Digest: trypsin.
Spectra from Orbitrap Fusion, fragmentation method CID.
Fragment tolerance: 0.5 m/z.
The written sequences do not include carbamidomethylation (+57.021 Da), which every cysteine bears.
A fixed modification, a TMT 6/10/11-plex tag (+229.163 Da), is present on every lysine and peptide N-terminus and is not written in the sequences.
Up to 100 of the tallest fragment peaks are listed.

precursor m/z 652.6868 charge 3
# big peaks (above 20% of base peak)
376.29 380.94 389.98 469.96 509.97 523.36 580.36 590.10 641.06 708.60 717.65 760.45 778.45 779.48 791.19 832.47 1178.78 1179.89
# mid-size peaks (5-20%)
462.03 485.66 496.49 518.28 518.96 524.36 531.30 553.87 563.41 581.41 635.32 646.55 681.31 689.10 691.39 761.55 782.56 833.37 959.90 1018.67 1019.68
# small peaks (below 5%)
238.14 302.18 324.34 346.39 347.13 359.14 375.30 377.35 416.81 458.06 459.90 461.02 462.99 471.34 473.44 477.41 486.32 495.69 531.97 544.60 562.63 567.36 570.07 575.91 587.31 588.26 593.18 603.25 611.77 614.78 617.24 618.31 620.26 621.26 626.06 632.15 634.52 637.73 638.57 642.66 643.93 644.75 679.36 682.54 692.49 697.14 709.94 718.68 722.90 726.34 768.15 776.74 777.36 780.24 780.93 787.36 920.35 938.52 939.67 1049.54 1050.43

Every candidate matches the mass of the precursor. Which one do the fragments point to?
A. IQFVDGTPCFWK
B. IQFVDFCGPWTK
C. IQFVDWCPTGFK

Answer: C

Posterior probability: 0.99
Assigned peaks: 376.29 is y1, 377.35 is y1 M+1, 389.98 is y5++, 469.96 is y6++, 471.34 is b2, 509.97 is b6++, 523.36 is y2, 524.36 is y2 M+1, 553.87 is y7-H2O++, 580.36 is y3, 581.41 is y3 M+1, 590.10 is b7++, 618.31 is b3, 689.10 is b9++, 708.60 is b10-H2O++, 717.65 is b10++, 760.45 is y5-H2O, 761.55 is y5-H2O M+1, 778.45 is y5, 779.48 is y5 M+1, 791.19 is b11++, 832.47 is b5, 938.52 is y6, 939.67 is y6 M+1, 1018.67 is b6